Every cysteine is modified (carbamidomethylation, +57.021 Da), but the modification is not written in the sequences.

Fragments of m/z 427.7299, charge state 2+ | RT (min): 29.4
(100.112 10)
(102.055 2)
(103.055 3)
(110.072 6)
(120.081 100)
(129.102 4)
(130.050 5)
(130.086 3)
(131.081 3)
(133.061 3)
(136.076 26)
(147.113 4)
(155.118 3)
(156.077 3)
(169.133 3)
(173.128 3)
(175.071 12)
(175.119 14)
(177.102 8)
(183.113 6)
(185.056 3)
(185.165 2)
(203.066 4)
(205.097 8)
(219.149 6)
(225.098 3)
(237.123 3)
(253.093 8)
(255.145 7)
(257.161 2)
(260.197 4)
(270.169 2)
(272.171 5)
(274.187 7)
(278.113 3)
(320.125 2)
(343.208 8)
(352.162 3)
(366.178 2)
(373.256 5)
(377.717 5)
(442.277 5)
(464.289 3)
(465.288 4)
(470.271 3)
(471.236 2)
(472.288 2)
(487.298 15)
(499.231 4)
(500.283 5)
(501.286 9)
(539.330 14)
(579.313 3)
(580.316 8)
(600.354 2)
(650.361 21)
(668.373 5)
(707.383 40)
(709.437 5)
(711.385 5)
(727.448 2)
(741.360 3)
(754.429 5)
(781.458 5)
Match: FGYNVVR
Match probability: 0.99
Next best: none
Modifications: none; Precursor mass error: +0.7 ppm; Explained intensity: 52%; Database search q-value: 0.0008; Observed mass: 853.445 Da; Residues whose order the peaks leave open: none
Fragment annotation:
(100.112 10) ?
(102.055 2) ?
(103.055 3) ?
(110.072 6) ?
(120.081 100) Imm-F
(129.102 4) ?
(130.050 5) ?
(130.086 3) ?
(131.081 3) ?
(133.061 3) ?
(136.076 26) Imm-Y
(147.113 4) ?
(155.118 3) ?
(156.077 3) ?
(169.133 3) ?
(173.128 3) ?
(175.071 12) ?
(175.119 14) y1
(177.102 8) a2
(183.113 6) ?
(185.056 3) ?
(185.165 2) ?
(203.066 4) ?
(205.097 8) b2
(219.149 6) ?
(225.098 3) ?
(237.123 3) ?
(253.093 8) ?
(255.145 7) ?
(257.161 2) y2-NH3
(260.197 4) ?
(270.169 2) ?
(272.171 5) ?
(274.187 7) y2
(278.113 3) int(YN)
(320.125 2) ?
(343.208 8) ?
(352.162 3) ?
(366.178 2) ?
(373.256 5) y3
(377.717 5) ?
(442.277 5) ?
(464.289 3) ?
(465.288 4) ?
(470.271 3) y4-NH3
(471.236 2) ?
(472.288 2) ?
(487.298 15) y4
(499.231 4) ?
(500.283 5) ?
(501.286 9) ?
(539.330 14) ?
(579.313 3) ?
(580.316 8) ?
(600.354 2) ?
(650.361 21) y5
(668.373 5) ?
(707.383 40) y6
(709.437 5) ?
(711.385 5) ?
(727.448 2) ?
(741.360 3) ?
(754.429 5) ?
(781.458 5) ?

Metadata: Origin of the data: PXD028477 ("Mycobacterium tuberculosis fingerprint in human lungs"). The study covers Homo sapiens and Mycobacterium tuberculosis H37Rv. Experimental condition: material: exhaled breath condensate; extract: total protein, trypsin digest. Digested with trypsin. For these measurements the instrument was Q Exactive HF-X.